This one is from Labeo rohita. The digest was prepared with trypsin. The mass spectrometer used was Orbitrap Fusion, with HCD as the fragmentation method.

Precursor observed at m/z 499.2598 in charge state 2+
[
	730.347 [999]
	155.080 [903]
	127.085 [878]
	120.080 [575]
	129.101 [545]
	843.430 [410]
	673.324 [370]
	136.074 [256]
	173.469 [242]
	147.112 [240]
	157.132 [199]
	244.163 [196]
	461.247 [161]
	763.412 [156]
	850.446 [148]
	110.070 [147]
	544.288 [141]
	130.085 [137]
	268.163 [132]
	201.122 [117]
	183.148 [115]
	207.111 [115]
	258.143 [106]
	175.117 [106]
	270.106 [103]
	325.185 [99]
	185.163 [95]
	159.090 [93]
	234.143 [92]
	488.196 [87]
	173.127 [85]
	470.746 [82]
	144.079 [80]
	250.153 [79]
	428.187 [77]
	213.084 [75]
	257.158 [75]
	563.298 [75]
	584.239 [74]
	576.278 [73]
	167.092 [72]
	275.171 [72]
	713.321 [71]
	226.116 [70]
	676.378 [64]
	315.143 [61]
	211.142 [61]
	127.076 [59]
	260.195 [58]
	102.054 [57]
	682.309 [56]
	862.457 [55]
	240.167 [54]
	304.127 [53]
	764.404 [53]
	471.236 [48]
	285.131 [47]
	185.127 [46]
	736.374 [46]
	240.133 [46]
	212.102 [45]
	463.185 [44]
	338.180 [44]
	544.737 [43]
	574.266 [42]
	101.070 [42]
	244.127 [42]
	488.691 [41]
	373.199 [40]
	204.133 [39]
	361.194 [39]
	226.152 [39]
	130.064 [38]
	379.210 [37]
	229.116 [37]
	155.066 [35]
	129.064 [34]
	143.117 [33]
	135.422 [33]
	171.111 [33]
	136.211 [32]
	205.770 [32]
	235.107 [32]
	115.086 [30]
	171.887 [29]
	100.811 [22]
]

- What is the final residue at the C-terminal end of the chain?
  Lysine, written K.

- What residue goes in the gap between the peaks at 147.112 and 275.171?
  The distance between the peaks is 128.059, which fits the residue mass of glutamine (Q), 128.059.

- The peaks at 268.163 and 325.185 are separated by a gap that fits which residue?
  Between the peaks lies a gap of 57.022, matching glycine (G), for which the residue mass is 57.021.

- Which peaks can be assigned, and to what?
  y(1): 147.112
y(2): 275.171
y(3): 461.247
y(4): 576.278
y(5): 673.324
y(6): 730.347
y(7): 843.430
y(8)(2+): 470.746
b(2): 155.080
b(3): 268.163
b(4): 325.185
y(1)-H2O: 129.101
y(1)-NH3: 130.085
y(2)-H2O: 257.158
y(2)-NH3: 258.143
y(6)-NH3: 713.321
b(3)-H2O: 250.153
a(2): 127.085
a(3): 240.167
int LG-CO: 143.117
int LG: 171.111
int PL-CO: 183.148
int PL: 211.142
int PD: 213.084
int GPD: 270.106
int WQ: 315.143
immonium Q: 101.070
immonium W: 159.090

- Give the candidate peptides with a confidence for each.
  GPLGPDWQK
Assignment confidence: very high

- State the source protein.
  Phosphatidylinositol transfer protein alpha isoform (ROHU_011884, A0A498LLS3), residues 175 to 183.

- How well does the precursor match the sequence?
  Compared with the calculated m/z (499.2587), the error amounts to +2.2 ppm.

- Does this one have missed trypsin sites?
  Count: 0.